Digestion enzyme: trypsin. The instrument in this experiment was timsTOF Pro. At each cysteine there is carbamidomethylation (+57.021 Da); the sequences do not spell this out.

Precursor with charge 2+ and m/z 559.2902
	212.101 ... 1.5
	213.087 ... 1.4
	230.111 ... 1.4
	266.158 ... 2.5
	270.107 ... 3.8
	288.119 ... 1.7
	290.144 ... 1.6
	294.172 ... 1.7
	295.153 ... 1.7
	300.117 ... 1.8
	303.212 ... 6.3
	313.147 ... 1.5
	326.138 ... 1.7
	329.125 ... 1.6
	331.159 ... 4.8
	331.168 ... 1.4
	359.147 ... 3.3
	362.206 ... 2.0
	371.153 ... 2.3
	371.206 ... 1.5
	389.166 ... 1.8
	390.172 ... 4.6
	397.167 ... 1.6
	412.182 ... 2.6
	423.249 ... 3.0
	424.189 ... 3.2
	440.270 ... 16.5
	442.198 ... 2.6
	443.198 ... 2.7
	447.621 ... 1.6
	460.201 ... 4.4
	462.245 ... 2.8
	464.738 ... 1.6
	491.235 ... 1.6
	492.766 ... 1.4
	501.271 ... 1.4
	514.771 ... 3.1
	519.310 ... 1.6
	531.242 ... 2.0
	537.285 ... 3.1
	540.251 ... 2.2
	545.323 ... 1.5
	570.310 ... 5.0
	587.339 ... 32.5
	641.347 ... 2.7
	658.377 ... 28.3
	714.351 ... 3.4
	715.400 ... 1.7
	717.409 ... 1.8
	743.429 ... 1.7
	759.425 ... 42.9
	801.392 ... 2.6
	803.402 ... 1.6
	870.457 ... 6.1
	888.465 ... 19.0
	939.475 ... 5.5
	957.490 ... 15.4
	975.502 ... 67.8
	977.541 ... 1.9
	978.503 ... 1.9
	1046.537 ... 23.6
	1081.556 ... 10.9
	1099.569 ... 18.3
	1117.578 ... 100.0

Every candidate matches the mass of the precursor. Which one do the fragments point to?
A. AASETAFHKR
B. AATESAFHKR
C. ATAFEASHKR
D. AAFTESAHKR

A, i.e. AASETAFHKR. Looking at matched b and y ions, we get 11 for A, 8 for B, 3 for C and 4 for D.

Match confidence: 99%
Assignments: b(3)-H2O 212.101, b(3) 230.111, int(HK) 266.158, int(ASE-H2O) 270.107, int(ASE) 288.119, y(2) 303.212, y(6)-H2O++ 371.206, int(ASET) 389.166, y(3)-NH3 423.249, y(3) 440.270, b(5)-H2O 442.198, b(5) 460.201, y(9)-H2O++ 514.771, b(6) 531.242, y(4)-NH3 570.310, y(4) 587.339, y(5)-NH3 641.347, y(5) 658.377, y(6) 759.425, y(7)-H2O 870.457, y(7) 888.465, y(8)-H2O 957.490, y(8) 975.502, y(9) 1046.537, p 1117.578